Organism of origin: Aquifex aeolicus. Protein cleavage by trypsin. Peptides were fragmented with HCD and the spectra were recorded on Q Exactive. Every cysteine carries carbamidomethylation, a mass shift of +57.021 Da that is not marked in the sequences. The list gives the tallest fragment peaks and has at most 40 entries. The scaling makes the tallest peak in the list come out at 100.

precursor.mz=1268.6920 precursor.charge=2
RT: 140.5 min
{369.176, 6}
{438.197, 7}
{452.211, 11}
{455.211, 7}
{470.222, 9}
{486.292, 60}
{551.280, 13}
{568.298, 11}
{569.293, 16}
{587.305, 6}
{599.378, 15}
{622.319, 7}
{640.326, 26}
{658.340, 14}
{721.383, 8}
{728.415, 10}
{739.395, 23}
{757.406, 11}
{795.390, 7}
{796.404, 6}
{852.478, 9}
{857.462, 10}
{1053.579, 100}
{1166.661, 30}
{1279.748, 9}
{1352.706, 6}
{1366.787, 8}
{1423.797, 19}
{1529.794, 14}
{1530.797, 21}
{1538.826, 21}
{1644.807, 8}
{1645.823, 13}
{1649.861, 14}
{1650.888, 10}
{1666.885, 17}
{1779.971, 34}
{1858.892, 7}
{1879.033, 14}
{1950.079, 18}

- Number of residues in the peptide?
  Residues: 24.

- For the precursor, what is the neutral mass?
  2535.369 Da, from (m/z − 1.00728) × 2.

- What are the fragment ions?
  b4-H2O at 369.176 | internal PVEE at 455.211 | b5-H2O at 470.222 | y4 at 486.292 | internal PVEEL at 568.298 | b6-H2O at 569.293 | b6 at 587.305 | y5 at 599.378 | b7-H2O at 640.326 | b7 at 658.340 | y6 at 728.415 | b8-H2O at 739.395 | b8 at 757.406 | b9-H2O at 852.478 | y7 at 857.462 | y9 at 1053.579 | y10 at 1166.661 | y11 at 1279.748 | b14-H2O at 1352.706 | y12 at 1366.787 | y13 at 1423.797 | y14 at 1538.826 | y15-NH3 at 1649.861 | y15 at 1666.885 | y16 at 1779.971 | y17 at 1879.033 | y18 at 1950.079

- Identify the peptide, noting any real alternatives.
  EGSITVAVLQDGSIIPVEELPLEK
Confidence: 99%
Alternatives: n/a

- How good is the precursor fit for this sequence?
  Calculated m/z: 1268.6915; error: +0.4 ppm.

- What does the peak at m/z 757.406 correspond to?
  For m/z 757.406, the assignment is b8: the first 8 residues (EGSITVAV), charge 1+.

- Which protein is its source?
  Type 2 topoisomerase subunit A (gyrA, O67108), residues 493 to 516.

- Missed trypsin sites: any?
  No site was missed.